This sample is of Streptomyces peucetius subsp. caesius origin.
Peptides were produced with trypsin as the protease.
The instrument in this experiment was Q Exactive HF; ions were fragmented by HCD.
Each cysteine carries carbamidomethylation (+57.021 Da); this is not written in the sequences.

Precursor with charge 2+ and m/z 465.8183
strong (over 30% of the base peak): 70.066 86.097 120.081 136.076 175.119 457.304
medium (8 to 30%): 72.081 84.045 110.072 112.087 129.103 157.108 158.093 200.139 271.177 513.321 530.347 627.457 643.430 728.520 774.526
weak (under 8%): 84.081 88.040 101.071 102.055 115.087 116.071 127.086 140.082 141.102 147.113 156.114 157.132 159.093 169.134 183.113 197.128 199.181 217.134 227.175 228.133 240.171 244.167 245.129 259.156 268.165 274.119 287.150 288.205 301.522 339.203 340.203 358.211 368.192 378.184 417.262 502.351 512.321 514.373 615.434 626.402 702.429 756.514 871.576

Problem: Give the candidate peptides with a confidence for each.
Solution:
- RFLLLLR, probability 99%

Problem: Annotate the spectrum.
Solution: Imm-L/I = 86.097; Imm-R-NH3 = 112.087; Imm-F = 120.081; y1-H2O = 157.108; y1-NH3 = 158.093; y1 = 175.119; internal LL-CO = 199.181; internal LL = 227.175; y2-NH3 = 271.177; b2-NH3 = 287.150; y2 = 288.205; b3 = 417.262; precursor-NH3^2 = 457.304; a4 = 502.351; b4-NH3 = 513.321; y4 = 514.373; b4 = 530.347; a5 = 615.434; b5-NH3 = 626.402; y5 = 627.457; b5 = 643.430; a6 = 728.520; b6 = 756.514; y6 = 774.526

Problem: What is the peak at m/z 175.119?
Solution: m/z 175.119 is labelled y1, which refers to the last residue (R), charge 1+.

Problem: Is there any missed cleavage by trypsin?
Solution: 1 altogether: after R1.

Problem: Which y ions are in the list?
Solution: y1, y2, y4, y5 and y6.